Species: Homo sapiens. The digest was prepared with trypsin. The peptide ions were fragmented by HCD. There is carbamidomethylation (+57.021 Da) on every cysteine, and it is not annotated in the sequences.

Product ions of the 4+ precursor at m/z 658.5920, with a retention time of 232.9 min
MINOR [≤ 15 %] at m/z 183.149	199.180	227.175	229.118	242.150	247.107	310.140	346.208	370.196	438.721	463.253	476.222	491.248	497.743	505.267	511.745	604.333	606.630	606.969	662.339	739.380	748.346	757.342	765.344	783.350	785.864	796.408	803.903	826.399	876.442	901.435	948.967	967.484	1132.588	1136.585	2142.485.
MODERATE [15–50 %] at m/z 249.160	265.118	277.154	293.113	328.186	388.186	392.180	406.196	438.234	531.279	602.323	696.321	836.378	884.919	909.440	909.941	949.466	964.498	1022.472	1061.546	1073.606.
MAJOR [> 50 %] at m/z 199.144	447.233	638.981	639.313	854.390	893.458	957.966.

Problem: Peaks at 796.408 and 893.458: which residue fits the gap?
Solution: The peaks are 97.050 apart, matching proline (P) with residue mass 97.053.

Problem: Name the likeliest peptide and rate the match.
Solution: VVEYLLPPDKEESAPAPGHQQAQK (99%)

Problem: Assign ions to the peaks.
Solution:
m/z 199.144: b2
m/z 199.180: internal LL-CO
m/z 227.175: internal LL
m/z 229.118: internal VE
m/z 249.160: internal YL-CO
m/z 265.118: internal EY-CO
m/z 277.154: internal YL
m/z 293.113: internal EY
m/z 310.140: internal PPD
m/z 328.186: b3
m/z 346.208: y3
m/z 370.196: y6^2+
m/z 388.186: internal EYL-H2O
m/z 392.180: internal VEY
m/z 406.196: internal EYL
m/z 438.234: internal PPDK
m/z 438.721: y8-NH3^2+
m/z 447.233: y8^2+
m/z 463.253: a4
m/z 491.248: b4
m/z 505.267: internal VEYL
m/z 531.279: y10^2+
m/z 602.323: y5
m/z 604.333: b5
m/z 606.630: y17^3+
m/z 638.981: y18^3+
m/z 639.313: y18^3+ iso1
m/z 696.321: internal PPDKEE
m/z 739.380: y6
m/z 796.408: y7
m/z 893.458: y8
m/z 909.440: y17^2+
m/z 909.941: y17^2+ iso1
m/z 948.967: y18-H2O^2+
m/z 957.966: y18^2+
m/z 964.498: y9
m/z 1061.546: y10
m/z 1132.588: y11

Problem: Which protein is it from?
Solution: Perilipin-1 (PLIN1, O60240), residues 187 to 210.

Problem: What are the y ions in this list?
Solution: y3, y5, y6, y7, y8, y9, y10, y11, y17 and y18.

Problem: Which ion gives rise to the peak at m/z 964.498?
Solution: Peak m/z 964.498 -> y9: the last 9 residues (APGHQQAQK), charge 1+.